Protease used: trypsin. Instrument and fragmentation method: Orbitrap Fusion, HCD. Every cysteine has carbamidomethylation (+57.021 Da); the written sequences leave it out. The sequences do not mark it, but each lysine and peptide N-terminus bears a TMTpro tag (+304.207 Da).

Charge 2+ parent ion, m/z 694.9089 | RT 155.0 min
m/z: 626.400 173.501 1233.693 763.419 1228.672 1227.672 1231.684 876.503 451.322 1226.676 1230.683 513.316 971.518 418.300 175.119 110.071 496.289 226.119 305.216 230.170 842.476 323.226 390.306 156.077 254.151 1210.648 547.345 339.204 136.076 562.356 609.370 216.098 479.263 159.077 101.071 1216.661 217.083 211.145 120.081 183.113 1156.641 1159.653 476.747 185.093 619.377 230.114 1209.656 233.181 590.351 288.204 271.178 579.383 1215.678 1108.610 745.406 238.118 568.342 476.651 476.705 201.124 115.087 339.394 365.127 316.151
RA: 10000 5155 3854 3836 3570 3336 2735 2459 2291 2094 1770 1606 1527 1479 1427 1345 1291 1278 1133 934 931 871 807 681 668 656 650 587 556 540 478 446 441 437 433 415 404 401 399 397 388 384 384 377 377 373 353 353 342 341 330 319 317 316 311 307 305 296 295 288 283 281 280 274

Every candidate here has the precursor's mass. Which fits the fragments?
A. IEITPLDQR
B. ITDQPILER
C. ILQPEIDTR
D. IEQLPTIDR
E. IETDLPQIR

E, which is IETDLPQIR. b and y ions matched: 5 for A, 3 for B, 3 for C, 5 for D and 10 for E.

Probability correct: 0.99
What each peak is: immonium Q (101.071), y1 (175.119), y2-NH3 (271.178), y2 (288.204), whole tag (305.216), int(LPQ) (339.204), a1 (390.306), b1 (418.300), y4-NH3 (496.289), y4 (513.316), b2 (547.345), y5-NH3 (609.370), y5 (626.400), b4-H2O (745.406), b4 (763.419), y7 (842.476), b5 (876.503), y8 (971.518)